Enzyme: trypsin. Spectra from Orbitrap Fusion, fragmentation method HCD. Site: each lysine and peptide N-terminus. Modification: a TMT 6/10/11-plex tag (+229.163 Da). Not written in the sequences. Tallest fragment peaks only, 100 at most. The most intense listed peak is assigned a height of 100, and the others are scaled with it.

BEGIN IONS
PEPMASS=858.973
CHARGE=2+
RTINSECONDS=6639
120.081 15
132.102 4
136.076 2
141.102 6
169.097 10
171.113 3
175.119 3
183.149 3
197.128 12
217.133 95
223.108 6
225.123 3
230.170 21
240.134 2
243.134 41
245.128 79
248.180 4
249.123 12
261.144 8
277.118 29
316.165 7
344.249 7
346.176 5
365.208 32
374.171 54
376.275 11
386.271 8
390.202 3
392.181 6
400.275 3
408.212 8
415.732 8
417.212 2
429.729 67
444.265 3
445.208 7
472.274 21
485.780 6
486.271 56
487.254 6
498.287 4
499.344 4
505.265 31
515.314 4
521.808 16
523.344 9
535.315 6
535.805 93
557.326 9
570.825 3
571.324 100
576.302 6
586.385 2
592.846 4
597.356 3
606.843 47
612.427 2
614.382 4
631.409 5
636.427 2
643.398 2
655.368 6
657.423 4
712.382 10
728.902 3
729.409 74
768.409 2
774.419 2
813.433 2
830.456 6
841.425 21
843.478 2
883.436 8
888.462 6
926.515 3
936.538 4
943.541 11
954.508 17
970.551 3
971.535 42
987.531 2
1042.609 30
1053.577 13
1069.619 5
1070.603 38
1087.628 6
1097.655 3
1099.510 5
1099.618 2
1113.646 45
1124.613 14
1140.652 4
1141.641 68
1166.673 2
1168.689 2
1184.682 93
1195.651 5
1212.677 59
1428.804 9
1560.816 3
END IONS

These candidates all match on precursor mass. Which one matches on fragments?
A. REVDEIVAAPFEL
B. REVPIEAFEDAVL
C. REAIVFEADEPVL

REVDEIVAAPFEL (A).

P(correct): 0.99
Marked peaks:
- 132.102: y1+
- 261.144: y2+
- 408.212: y3+
- 505.265: y4+
- 576.302: y5+
- 386.271: b1+
- 515.314: b2+
- 614.382: b3+
- 729.409: b4+
- 971.535: b6+
- 486.271: b6++
- 1070.603: b7+
- 535.805: b7++
- 1141.641: b8+
- 571.324: b8++
- 1212.677: b9+
- 606.843: b9++
- 655.368: b10++
- 728.902: b11++
- 243.134: y2-H2O+
- 390.202: y3-H2O+
- 487.254: y4-H2O+
- 498.287: b2-NH3+
- 597.356: b3-NH3+
- 712.382: b4-NH3+
- 841.425: b5-NH3+
- 954.508: b6-NH3+
- 1053.577: b7-NH3+
- 1124.613: b8-NH3+
- 1195.651: b9-NH3+
- 586.385: a3+
- 943.541: a6+
- 1042.609: a7+
- 1113.646: a8+
- 1184.682: a9+
- 141.102: internal AP-CO
- 169.097: internal AP
- 171.113: internal VA
- 217.133: internal PF-CO
- 240.134: internal AAP
- 245.128: internal PF
- 249.123: internal FE-CO
- 277.118: internal FE
- 316.165: internal APF
- 374.171: internal PFE
- 445.208: internal APFE
- 120.081: Imm-F
- 230.170: cleaved tag